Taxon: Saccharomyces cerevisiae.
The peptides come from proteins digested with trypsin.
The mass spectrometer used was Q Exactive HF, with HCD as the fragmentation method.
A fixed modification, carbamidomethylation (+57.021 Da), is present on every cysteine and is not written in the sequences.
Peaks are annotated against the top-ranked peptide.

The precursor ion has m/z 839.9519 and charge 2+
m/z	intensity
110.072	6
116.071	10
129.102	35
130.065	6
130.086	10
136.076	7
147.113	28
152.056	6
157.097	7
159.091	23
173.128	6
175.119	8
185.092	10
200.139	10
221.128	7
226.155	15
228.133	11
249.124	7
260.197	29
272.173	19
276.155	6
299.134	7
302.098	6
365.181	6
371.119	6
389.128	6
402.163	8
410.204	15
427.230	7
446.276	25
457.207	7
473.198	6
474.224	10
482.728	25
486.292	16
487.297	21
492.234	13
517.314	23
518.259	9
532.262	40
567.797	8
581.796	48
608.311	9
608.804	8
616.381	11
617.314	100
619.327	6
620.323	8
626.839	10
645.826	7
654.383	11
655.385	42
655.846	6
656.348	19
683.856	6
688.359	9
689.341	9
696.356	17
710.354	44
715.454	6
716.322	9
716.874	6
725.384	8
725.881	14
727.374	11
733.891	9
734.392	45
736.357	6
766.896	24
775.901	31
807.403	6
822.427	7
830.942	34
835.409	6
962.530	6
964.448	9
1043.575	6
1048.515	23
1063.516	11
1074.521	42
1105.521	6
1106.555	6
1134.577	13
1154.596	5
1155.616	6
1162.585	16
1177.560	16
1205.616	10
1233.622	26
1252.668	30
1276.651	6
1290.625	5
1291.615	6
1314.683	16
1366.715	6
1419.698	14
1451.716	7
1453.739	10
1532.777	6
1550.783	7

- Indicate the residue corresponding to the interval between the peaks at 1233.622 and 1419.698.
  A gap of 186.076 fits tryptophan (W), residue mass 186.079.

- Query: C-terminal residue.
  K, lysine.

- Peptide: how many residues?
  Number of residues: 15.

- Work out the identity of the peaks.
  617.31,b12^2
581.80,b11^2
710.35,b13^2
532.26,b10^2
129.10,y1-H2O
830.94,precursor-H2O^2
775.90,y14^2
1252.67,y11
260.20,y2
147.11,y1
1233.62,b12
482.73,b9^2
446.28,y3
766.90,b14^2
159.09,Imm-W
517.31,y4
1162.59,b11
410.20,b4-NH3
226.16,b2
1419.70,b13
1063.52,b10
616.38,y5
727.37,y13^2
130.09,y1-NH3
185.09,int(PS)
1453.74,y13
626.84,y11^2
608.31,b12-H2O^2
964.45,b9
608.80,b12-NH3^2
1550.78,y14
299.13,int(PSN)
427.23,b4
157.10,int(PS-CO)
1366.72,y12
683.86,y12^2
1155.62,y10
1532.78,b14
110.07,Imm-H
835.41,b8
715.45,y6

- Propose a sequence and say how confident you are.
  1) KPSNPSSHEVVAWIK (near certain, 99%)

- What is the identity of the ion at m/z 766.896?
  m/z 766.896: b14^2, the first 14 residues (KPSNPSSHEVVAWI), charge 2+.